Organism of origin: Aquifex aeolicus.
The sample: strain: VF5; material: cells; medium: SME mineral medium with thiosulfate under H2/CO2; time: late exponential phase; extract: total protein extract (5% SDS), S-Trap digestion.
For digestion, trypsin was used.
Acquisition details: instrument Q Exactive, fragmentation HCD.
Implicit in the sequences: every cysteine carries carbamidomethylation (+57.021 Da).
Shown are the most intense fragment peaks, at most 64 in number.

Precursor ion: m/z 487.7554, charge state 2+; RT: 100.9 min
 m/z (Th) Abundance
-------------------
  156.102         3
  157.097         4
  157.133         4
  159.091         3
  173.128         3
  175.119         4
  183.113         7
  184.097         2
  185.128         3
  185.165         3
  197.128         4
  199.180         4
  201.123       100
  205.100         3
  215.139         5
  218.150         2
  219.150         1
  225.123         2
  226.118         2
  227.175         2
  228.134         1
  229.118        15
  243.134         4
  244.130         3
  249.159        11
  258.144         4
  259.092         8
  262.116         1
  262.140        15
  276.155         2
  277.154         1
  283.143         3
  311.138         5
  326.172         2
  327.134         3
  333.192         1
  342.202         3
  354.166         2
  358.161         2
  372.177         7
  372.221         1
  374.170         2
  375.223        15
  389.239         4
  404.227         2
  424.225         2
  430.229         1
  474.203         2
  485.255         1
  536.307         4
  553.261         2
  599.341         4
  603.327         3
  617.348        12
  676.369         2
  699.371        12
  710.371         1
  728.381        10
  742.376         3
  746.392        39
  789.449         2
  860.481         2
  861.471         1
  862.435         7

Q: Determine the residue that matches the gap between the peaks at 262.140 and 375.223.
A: Gap: 113.083 | Match: leucine or isoleucine (L/I) | Residue mass: 113.084

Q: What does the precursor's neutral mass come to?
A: 973.496 Da, where the mass equals 2 times (m/z − 1.00728).

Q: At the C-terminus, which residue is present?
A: Residue: lysine (K).

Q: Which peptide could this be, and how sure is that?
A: DLEEILDK 90%

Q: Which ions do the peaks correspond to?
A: y2 +DK at 262.140 | y3 +L at 375.223 | y5 +EI at 617.348 | y6 +E at 746.392 | b2 +DL at 229.118 | b3 +E at 358.161 | y2-H2O at 244.130 | y5-H2O at 599.341 | y6-H2O at 728.381 | a2 at 201.123 | int(IL-CO) at 199.180 | int(LE-CO) at 215.139 | int(LE-H2O) at 225.123 | int(IL) at 227.175 | int(LE) at 243.134 | int(EE) at 259.092 | int(ILD) at 342.202 | int(LEE-H2O) at 354.166 | int(LEE) at 372.177

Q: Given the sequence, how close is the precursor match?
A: By calculation the m/z is 487.7557, which means an error of -0.6 ppm.

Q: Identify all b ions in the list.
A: b2 and b3.